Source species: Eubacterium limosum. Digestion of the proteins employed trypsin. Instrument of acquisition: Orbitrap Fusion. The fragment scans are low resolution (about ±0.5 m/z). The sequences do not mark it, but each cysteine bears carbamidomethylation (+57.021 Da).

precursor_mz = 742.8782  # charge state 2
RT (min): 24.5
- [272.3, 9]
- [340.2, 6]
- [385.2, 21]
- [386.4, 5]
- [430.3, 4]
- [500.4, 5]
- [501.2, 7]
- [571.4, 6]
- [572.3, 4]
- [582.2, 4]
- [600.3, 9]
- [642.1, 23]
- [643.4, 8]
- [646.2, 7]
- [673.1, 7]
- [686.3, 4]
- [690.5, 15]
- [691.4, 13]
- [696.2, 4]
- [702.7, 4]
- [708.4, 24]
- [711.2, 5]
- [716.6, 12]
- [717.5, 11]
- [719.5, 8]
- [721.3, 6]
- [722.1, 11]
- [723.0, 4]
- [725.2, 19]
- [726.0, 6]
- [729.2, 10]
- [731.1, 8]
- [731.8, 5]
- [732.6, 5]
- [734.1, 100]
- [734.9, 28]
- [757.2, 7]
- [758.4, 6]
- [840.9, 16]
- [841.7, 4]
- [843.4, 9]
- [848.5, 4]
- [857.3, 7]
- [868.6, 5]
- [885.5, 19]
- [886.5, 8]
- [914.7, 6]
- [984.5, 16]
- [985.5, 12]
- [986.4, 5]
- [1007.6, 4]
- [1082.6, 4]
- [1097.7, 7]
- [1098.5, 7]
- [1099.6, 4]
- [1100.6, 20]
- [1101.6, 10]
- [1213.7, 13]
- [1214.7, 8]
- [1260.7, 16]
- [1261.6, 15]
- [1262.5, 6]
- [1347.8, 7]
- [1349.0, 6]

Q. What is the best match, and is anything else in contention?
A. HSYLVQDAADIPR
Conf.: 99%

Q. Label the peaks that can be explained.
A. precursor-18(2+) = 734.1, y3 = 385.2, b10 = 1100.6, y8 = 885.5, y11 = 1260.7, y9 = 984.5, y11+i = 1261.6, b11 = 1213.7, b10+i = 1101.6, y2 = 272.3, b5 = 600.3, b7 = 843.4, b11+i = 1214.7, y12 = 1347.8, b4 = 501.2, y10 = 1097.7, y12+i = 1349.0, y5 = 571.4, y3+i = 386.4, b6-17 = 711.2, y4 = 500.4, b5-18 = 582.2, b10-18 = 1082.6